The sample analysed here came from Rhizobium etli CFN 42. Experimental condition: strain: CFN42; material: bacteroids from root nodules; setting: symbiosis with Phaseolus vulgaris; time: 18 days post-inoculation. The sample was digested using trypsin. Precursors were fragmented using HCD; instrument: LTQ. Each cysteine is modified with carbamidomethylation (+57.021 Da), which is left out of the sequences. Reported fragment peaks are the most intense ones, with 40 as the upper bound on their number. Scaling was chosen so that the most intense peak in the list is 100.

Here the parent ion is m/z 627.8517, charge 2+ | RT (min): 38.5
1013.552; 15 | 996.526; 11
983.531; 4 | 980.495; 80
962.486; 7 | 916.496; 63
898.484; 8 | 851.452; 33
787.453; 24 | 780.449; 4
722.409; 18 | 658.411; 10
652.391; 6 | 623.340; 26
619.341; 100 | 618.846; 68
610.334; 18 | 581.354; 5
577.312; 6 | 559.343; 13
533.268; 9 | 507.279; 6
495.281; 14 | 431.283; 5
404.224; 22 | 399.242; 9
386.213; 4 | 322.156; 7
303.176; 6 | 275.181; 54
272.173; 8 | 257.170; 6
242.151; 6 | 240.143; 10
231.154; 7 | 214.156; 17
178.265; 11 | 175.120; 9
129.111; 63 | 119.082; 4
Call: QISEQAGIRPR
Confidence: 90%
Modifications: none
Chemical formula: C52H91N19O17
Calculated monoisotopic mass: 1253.6840 Da
Precursor mass error: +3.8 ppm
Organism: Rhizobium etli
Precursor neutral mass: 1253.689 Da
Residues the ladder does not order: Q1-I2, S3-E4, Q5-R9
Marked peaks: parent-NH3++ = 619.341 | parent-H2O++ = 618.846 | a2 = 214.156 | y9 = 1013.552 | y9-NH3 = 996.526 | y7++ = 399.242 | y1 = 175.120 | y2 = 272.173 | y9++ = 507.279 | y6-NH3 = 652.391 | b2 = 242.151 | y5-NH3 = 581.354 | y7-NH3 = 780.449 | b9 = 983.531